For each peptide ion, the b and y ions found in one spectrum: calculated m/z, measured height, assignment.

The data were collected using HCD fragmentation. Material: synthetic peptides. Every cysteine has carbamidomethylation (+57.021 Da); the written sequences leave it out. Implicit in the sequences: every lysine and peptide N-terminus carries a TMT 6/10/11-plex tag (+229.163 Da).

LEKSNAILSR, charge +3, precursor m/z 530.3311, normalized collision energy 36
175.119 86 y1
262.151 8 y2
343.254 15 b1
375.235 8 y3
415.281 14 b3^2
458.797 10 b4^2
472.297 15 b2
488.319 12 y4
515.818 45 b5^2
551.337 100 b6^2
559.356 27 y5
607.879 89 b7^2
623.869 25 y9^2
664.421 43 b8^2
673.399 12 y6
707.937 54 b9^2
760.431 15 y7

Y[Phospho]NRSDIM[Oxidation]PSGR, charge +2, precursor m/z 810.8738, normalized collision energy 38
175.119 46 y1
232.140 22 y2
319.172 7 y3
416.225 69 y4
473.200 38 b1
529.747 10 b6^2
563.261 6 y5
574.777 3 y10^2
587.243 10 b2
676.345 28 y6
743.344 17 b3
830.376 8 b4
945.403 100 b5
1058.487 18 b6

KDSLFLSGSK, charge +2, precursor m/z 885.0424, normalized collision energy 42
376.276 57 y1
463.308 27 y2
520.329 36 y3
525.323 10 b5^2
587.428 40 b1
607.361 52 y4
702.455 100 b2
720.445 34 y5
789.487 33 b3
867.514 21 y6
902.571 42 b4
980.598 9 y7
1049.640 41 b5
1067.630 22 y8
1162.724 18 b6
1182.657 9 y9
1249.756 4 b7
1306.777 4 b8

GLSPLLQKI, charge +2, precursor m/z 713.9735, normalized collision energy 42
287.192 63 b1
400.276 75 b2
470.823 2 y6^2
487.308 100 b3
489.360 47 y2
584.361 4 b4
617.418 49 y3
648.426 16 b8^2
697.445 65 b5
730.502 33 y4
810.529 45 b6
843.586 9 y5
938.587 26 b7
940.639 45 y6
1027.671 17 y7
1140.755 7 y8

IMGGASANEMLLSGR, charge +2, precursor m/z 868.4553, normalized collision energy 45
175.119 85 y1
232.140 23 y2
319.172 25 y3
343.254 100 b1
432.257 17 y4
474.295 40 b2
545.341 14 y5
588.338 47 b4
659.375 57 b5
676.381 31 y6
746.407 63 b6
805.424 7 y7
817.444 39 b7
919.467 4 y8
931.487 40 b8
990.504 6 y9
1060.529 32 b9
1077.536 3 y10
1148.573 3 y11
1191.570 6 b10
1262.616 7 y13
1393.656 8 y14

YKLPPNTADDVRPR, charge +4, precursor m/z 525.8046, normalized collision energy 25
264.174 100 y4^2
321.688 20 y5^2
432.291 20 b3^2
729.922 10 b9^2
787.435 70 b10^2